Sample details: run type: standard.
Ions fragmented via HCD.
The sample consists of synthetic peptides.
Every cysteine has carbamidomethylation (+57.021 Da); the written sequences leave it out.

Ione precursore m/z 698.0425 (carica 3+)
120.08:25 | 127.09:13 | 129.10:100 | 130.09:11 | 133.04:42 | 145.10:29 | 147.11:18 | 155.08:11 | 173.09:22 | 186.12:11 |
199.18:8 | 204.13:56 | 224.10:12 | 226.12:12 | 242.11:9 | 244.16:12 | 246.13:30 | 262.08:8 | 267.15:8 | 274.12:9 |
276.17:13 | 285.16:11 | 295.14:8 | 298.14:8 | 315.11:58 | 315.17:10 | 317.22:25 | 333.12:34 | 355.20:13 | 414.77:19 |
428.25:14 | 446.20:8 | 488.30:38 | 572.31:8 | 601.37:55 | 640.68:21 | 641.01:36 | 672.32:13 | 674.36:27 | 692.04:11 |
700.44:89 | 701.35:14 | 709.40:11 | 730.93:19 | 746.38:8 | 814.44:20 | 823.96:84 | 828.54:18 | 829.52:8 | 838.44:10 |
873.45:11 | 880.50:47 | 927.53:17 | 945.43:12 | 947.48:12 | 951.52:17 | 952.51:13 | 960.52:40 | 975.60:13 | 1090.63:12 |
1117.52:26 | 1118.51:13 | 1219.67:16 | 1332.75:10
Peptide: ATCIGEKIEDFKVGNLLGK
Estimated confidence: near certain
Calculated monoisotopic mass: 2091.1034 Da
Mass error: +1.1 ppm
Cleavages seen: 15 of 18
Measured neutral mass: 2091.106 Da
Stretches of unproven order: G5-E6, G14-L16
Ions assigned: y1-H2O+ = 129.10, y7+ = 700.44, y15++ = 823.96, b3-H2O+ = 315.11, y2+ = 204.13, y6+ = 601.37, y16++ = 880.50, imm C(cam) = 133.04, y17++ = 960.52, y9++ = 488.30, y17+++ M+1 = 641.01, b3+ = 333.12, internal-CI-CO = 246.13, a2+ = 145.10, y18+++ = 674.36, b10+ = 1117.52, imm F = 120.08, y3+ = 317.22, b2+ = 173.09, y17+++ = 640.68, y8++ = 414.77, y13++ = 730.93, y1+ = 147.11, y8+ = 828.54, y17-H2O++ = 951.52, y11+ = 1219.67, internal-IGEK = 428.25, y9+ = 975.60, internal-FK = 276.17, y10+ = 1090.63, precursor-H2O+++ = 692.04, y2-H2O+ = 186.12, b2-H2O+ = 155.08, b8+ = 873.45, y1-NH3+ = 130.09, internal-GNL = 285.16, y12+ = 1332.75, internal-GEK = 315.17, internal-CI = 274.12, internal-TC = 262.08, b4+ = 446.20, b13++ = 746.38